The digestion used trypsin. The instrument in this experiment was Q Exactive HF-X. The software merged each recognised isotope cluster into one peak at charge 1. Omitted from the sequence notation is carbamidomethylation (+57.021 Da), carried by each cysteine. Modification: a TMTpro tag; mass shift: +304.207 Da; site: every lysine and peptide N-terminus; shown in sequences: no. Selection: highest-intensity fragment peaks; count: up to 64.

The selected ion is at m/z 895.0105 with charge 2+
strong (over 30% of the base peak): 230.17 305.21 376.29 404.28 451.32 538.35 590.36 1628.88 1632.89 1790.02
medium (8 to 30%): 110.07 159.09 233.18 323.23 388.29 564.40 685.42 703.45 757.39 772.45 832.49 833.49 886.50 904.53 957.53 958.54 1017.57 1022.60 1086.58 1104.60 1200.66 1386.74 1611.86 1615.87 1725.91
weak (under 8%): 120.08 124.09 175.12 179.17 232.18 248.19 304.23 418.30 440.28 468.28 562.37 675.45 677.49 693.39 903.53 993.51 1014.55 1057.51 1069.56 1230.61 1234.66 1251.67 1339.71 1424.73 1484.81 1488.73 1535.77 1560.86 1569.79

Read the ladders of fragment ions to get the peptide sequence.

Precursor m/z = 895.0105, charge = 2+, neutral mass = 1788.006 Da.

y series | from C-terminus | start H2O + H+ (19.018):
y1 451.32: +432.30 = K(+304.21)
y2 538.35: +87.03 = S
y3 685.42: +147.07 = F
y4 772.45: +87.03 = S
y5 886.50: +114.05 = N
y6 957.53: +71.03 = A
y7 1086.58: +129.05 = E
Remaining mass between the last y ion and MH+: 702.43 = an open gap

b ions in order from the N-terminus, measured from a proton (1.007):
b1 404.28: +403.27 = V with the terminal +304.21
b2 590.36: +186.08 = W
b3 703.45: +113.09 = L/I
b4 832.49: +129.04 = E
b5 903.53: +71.04 = A
b6 1017.57: +114.04 = N
b7 1104.60: +87.03 = S
b8 1251.67: +147.07 = F
From the final b ion to the whole peptide (MH+ minus water): 519.33 = a gap (could be K(+304.21) + S, in either order)

We match the spectrum to VWLEANSFSK, calculated mass 1788.007 Da. Note that the steps do not separate L from I.

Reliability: very high, 99%
What each peak is: 120.08 immonium F | 159.09 immonium W | 305.21 intact tag | 376.29 a1 | 404.28 b1 | 451.32 y1 | 538.35 y2 | 562.37 a2 | 590.36 b2 | 675.45 a3 | 685.42 y3 | 703.45 b3 | 772.45 y4 | 832.49 b4 | 886.50 y5 | 903.53 b5 | 957.53 y6 | 1017.57 b6 | 1086.58 y7 | 1104.60 b7 | 1251.67 b8